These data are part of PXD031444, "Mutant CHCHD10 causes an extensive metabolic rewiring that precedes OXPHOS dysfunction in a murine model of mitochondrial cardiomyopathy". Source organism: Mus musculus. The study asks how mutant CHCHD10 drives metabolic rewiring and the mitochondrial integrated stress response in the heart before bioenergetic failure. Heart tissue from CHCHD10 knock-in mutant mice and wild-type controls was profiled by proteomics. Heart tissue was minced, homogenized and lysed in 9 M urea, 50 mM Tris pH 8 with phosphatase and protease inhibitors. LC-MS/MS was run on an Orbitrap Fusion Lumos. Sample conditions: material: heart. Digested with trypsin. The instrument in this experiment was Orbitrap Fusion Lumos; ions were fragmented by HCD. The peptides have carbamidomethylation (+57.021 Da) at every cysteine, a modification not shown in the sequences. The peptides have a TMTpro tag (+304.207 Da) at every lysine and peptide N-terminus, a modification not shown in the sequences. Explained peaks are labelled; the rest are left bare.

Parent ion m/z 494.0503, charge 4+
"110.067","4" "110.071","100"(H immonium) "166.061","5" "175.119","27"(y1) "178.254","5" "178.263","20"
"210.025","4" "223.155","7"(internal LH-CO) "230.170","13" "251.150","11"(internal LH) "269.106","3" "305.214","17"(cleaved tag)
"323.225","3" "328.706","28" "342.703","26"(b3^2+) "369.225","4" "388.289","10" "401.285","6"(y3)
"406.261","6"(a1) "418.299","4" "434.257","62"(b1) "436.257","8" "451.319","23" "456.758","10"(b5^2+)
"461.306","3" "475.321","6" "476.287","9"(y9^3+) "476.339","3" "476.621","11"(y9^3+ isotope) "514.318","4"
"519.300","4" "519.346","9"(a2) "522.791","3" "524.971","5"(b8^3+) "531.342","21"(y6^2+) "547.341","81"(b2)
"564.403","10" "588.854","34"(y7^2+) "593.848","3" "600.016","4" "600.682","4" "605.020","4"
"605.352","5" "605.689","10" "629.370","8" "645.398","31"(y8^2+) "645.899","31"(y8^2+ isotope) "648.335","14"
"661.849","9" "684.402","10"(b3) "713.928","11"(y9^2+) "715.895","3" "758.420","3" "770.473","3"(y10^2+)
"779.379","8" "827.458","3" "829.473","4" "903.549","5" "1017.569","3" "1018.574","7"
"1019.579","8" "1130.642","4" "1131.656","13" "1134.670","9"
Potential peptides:
1. ELHLDNNKLLR (0.99)
Monoisotopic mass: 1972.1715 Da | Source protein: Decorin (Dcn, P28654) | Taxon: Mus musculus